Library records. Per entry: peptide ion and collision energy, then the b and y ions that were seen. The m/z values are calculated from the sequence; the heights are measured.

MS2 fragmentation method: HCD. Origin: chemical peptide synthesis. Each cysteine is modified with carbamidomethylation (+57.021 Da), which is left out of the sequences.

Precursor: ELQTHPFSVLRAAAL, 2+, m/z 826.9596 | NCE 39
    132.10 ... 28 (y1)
    203.14 ... 19 (y2)
    243.13 ... 54 (b2)
    371.19 ... 98 (b3)
    472.24 ... 40 (b4)
    501.31 ... 46 (y5)
    609.30 ... 35 (b5)
    614.40 ... 50 (y6)
    713.47 ... 32 (y7)
    800.50 ... 139 (y8)
    947.57 ... 117 (y9)
    1044.62 ... 999 (y10)
    1181.68 ... 136 (y11)
    1282.73 ... 88 (y12)

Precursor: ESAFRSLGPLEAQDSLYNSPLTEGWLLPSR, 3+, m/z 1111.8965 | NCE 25
    175.12 ... 41 (y1)
    262.15 ... 22 (y2)
    288.12 ... 15 (b3)
    359.20 ... 999 (y3)
    472.29 ... 315 (y4)
    529.79 ... 9 (y9^2)
    585.37 ... 155 (y5)
    591.29 ... 40 (b5)
    594.31 ... 31 (b11^2)
    629.82 ... 24 (b12^2)
    634.85 ... 130 (y11^2)
    678.32 ... 36 (b6)
    693.85 ... 30 (b13^2)
    751.37 ... 56 (b14^2)
    771.45 ... 53 (y6)
    791.40 ... 188 (b7)
    794.88 ... 91 (b15^2)
    816.92 ... 13 (y14^2)
    828.47 ... 217 (y7)
    848.43 ... 112 (b8)
    851.43 ... 39 (b16^2)
    932.96 ... 42 (b17^2)
    945.48 ... 17 (b9)
    957.52 ... 98 (y8)
    989.98 ... 18 (b18^2)
    1033.49 ... 91 (b19^2)
    1058.56 ... 269 (y9)
    1138.56 ... 18 (y20^2)
    1171.65 ... 56 (y10)
    1187.61 ... 156 (b11)
    1253.61 ... 19 (b23^2)
    1258.64 ... 98 (b12)
    1268.70 ... 504 (y11)
    1272.14 ... 15 (y23^2)
    1355.73 ... 177 (y12)
    1386.70 ... 52 (b13)
    1431.70 ... 34 (b26^2)
    1469.77 ... 195 (y13)
    1488.24 ... 19 (b27^2)
    1501.73 ... 46 (b14)
    1588.76 ... 34 (b15)
    1632.84 ... 117 (y14)
    1701.84 ... 68 (b16)
    1745.92 ... 22 (y15)
    1832.95 ... 16 (y16)
    1864.91 ... 27 (b17)
    1947.98 ... 11 (y17)
    1978.95 ... 18 (b18)

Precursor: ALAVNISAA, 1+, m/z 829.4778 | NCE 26
    161.09 ... 15 (y2)
    185.13 ... 127 (b2)
    248.12 ... 121 (y3)
    256.17 ... 655 (b3)
    355.23 ... 354 (b4)
    361.21 ... 58 (y4)
    469.28 ... 890 (b5)
    475.25 ... 206 (y5)
    574.32 ... 83 (y6)
    582.36 ... 999 (b6)
    645.36 ... 26 (y7)
    669.39 ... 249 (b7)
    740.43 ... 181 (b8)

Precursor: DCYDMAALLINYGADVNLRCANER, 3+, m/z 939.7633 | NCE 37
    175.12 ... 644 (y1)
    245.12 ... 133 (y4^2)
    276.06 ... 898 (b2)
    439.13 ... 460 (b3)
    554.16 ... 313 (b4)
    566.29 ... 999 (y9^2)
    687.83 ... 210 (y12^2)
    769.36 ... 120 (y13^2)
    826.38 ... 455 (y14^2)
    882.93 ... 483 (y15^2)
    939.47 ... 908 (y16^2)
    996.01 ... 426 (y17^2)
    1031.53 ... 393 (y18^2)
    1067.05 ... 380 (y19^2)
    1132.57 ... 365 (y20^2)
    1190.08 ... 190 (y21^2)

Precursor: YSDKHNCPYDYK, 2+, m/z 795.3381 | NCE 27
    147.11 ... 144 (y1)
    251.10 ... 60 (b2)
    310.18 ... 999 (y2)
    366.13 ... 60 (b3)
    425.20 ... 113 (y3)
    494.22 ... 112 (b4)
    548.73 ... 118 (y8^2)
    583.24 ... 47 (b9^2)
    612.78 ... 262 (y9^2)
    640.75 ... 238 (b10^2)
    670.29 ... 104 (y10^2)
    685.32 ... 257 (y5)
    713.81 ... 122 (y11^2)
    722.29 ... 218 (b11^2)
    745.33 ... 128 (b6)
    845.35 ... 90 (y6)
    905.36 ... 134 (b7)
    959.39 ... 220 (y7)
    1096.45 ... 373 (y8)
    1165.47 ... 52 (b9)
    1280.50 ... 491 (b10)

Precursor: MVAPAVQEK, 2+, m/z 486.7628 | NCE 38
    147.11 ... 333 (y1)
    231.12 ... 971 (b2)
    276.16 ... 301 (y2)
    302.15 ... 107 (b3)
    336.19 ... 622 (y6^2)
    404.21 ... 354 (y3)
    503.28 ... 525 (y4)
    574.32 ... 542 (y5)
    671.37 ... 999 (y6)
    742.41 ... 500 (y7)
    841.48 ... 59 (y8)

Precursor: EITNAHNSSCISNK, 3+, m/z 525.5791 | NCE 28
    131.08 ... 21 (y2^2)
    147.11 ... 85 (y1)
    231.14 ... 27 (y4^2)
    243.13 ... 47 (b2)
    261.16 ... 30 (y2)
    311.15 ... 43 (y5^2)
    348.19 ... 178 (y3)
    461.27 ... 135 (y4)
    523.74 ... 191 (y9^2)
    559.26 ... 267 (y10^2)
    616.28 ... 352 (y11^2)
    621.30 ... 223 (y5)
    657.79 ... 55 (b12^2)
    666.32 ... 70 (b6)
    666.80 ... 999 (y12^2)
    708.33 ... 75 (y6)
    723.34 ... 67 (y13^2)
    795.37 ... 56 (y7)
    909.41 ... 59 (y8)

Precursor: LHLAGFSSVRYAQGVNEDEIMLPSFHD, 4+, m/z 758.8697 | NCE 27
    251.15 ... 160 (b2)
    271.10 ... 87 (y2)
    301.63 ... 73 (y5^2)
    364.23 ... 71 (b3)
    602.26 ... 999 (y5)
    715.34 ... 314 (y6)
    715.88 ... 79 (b13^2)
    793.93 ... 270 (b15^2)
    846.38 ... 462 (y7)
    850.95 ... 76 (b16^2)
    915.47 ... 57 (b17^2)
    959.47 ... 149 (y8)
    972.98 ... 151 (b18^2)
    1037.50 ... 726 (b19^2)
    1094.05 ... 289 (b20^2)
    1159.57 ... 87 (b21^2)

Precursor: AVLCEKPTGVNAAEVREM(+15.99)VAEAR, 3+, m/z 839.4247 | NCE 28
    171.11 ... 142 (b2)
    175.12 ... 39 (y1)
    246.16 ... 320 (y2)
    284.20 ... 124 (b3)
    444.23 ... 82 (b4)
    446.24 ... 7 (y4)
    538.78 ... 99 (y9^2)
    573.27 ... 120 (b5)
    585.30 ... 8 (b11^2)
    692.34 ... 14 (y6)
    701.37 ... 69 (b6)
    731.36 ... 42 (y13^2)
    780.89 ... 13 (y14^2)
    798.42 ... 20 (b7)
    809.40 ... 86 (y15^2)
    859.93 ... 34 (y16^2)
    899.47 ... 36 (b8)
    908.45 ... 999 (y17^2)
    972.50 ... 150 (y18^2)
    1037.02 ... 95 (y19^2)
    1076.55 ... 13 (y9)
    1117.04 ... 90 (y20^2)
    1136.06 ... 84 (b21^2)
    1171.58 ... 9 (b22^2)
    1173.58 ... 33 (y21^2)
    1311.67 ... 9 (b13)
    1440.72 ... 13 (b14)

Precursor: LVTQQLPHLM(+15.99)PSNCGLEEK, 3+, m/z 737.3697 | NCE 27
    147.11 ... 92 (y1)
    213.16 ... 505 (b2)
    276.16 ... 62 (y2)
    314.21 ... 88 (b3)
    405.20 ... 25 (y3)
    442.27 ... 16 (b4)
    517.23 ... 20 (y9^2)
    570.32 ... 54 (b5)
    590.75 ... 18 (y10^2)
    715.82 ... 51 (y12^2)
    738.39 ... 603 (b13^2)
    764.35 ... 433 (y13^2)
    820.89 ... 202 (y14^2)
    884.92 ... 321 (y15^2)
    948.95 ... 133 (y16^2)
    967.98 ... 331 (b17^2)
    999.47 ... 999 (y17^2)
    1032.50 ... 298 (b18^2)
    1033.46 ... 239 (y9)
    1049.01 ... 45 (y18^2)
    1180.50 ... 28 (y10)
    1293.58 ... 25 (y11)
    1527.69 ... 64 (y13)